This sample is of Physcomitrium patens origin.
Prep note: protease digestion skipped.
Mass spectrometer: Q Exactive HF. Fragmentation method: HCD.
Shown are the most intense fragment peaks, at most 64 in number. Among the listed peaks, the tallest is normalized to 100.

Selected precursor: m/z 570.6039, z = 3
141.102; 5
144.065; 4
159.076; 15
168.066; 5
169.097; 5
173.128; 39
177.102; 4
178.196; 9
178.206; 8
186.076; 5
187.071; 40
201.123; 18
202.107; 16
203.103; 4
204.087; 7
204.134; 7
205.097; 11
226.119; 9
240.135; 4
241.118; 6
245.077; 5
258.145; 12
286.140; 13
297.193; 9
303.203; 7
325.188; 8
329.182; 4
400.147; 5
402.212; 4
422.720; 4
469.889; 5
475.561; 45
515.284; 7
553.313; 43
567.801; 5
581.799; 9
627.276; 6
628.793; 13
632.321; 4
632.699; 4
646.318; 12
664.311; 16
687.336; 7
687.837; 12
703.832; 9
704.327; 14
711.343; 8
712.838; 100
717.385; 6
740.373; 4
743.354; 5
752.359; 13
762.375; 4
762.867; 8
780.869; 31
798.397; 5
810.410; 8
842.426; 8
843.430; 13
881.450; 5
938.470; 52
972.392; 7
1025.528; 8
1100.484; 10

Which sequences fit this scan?
DAVPAGVKTEDINHED
Confidence: 0.99
Close rivals: none in contention

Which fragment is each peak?
y13(2+): 712.838
y13(3+): 475.561
b2: 187.071
y12(2+): 664.311
a2: 159.076
y13-NH3(2+): 704.327
y11(2+): 628.793
b3: 286.140
a3: 258.145
y9: 1100.484
y13-H2O(2+): 703.832
internal PAG: 226.119
internal VPAG: 325.188
y8: 972.392
y5: 627.276
y3: 400.147
y2-H2O: 245.077
y14(2+): 762.375